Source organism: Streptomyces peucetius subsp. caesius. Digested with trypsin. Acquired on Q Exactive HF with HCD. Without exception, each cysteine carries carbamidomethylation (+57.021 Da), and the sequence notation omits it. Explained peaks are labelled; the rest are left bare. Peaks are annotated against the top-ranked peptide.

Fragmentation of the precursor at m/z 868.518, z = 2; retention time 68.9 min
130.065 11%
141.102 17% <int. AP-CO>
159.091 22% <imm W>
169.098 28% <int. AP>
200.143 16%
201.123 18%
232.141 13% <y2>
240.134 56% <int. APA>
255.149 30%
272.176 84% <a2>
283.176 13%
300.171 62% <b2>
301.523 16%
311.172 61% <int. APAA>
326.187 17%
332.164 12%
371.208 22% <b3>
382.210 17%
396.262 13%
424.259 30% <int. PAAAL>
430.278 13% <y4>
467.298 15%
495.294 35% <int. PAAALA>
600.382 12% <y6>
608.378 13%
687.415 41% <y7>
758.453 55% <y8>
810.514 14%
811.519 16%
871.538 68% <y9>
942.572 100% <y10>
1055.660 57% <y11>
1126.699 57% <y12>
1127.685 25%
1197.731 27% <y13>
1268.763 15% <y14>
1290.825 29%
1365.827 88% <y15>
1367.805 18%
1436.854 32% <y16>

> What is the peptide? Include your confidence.
WLAPAAALALASAVVVGR
Chance of being right: 99%
Competing matches: none close

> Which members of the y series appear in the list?
y2, y4, y6, y7, y8, y9, y10, y11, y12, y13, y14, y15 and y16.

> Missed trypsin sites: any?
No site was missed.

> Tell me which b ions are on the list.
b2 and b3.

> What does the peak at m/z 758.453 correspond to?
The peak at m/z 758.453 belongs to y8, i.e. the last 8 residues (ASAVVVGR), charge 1+.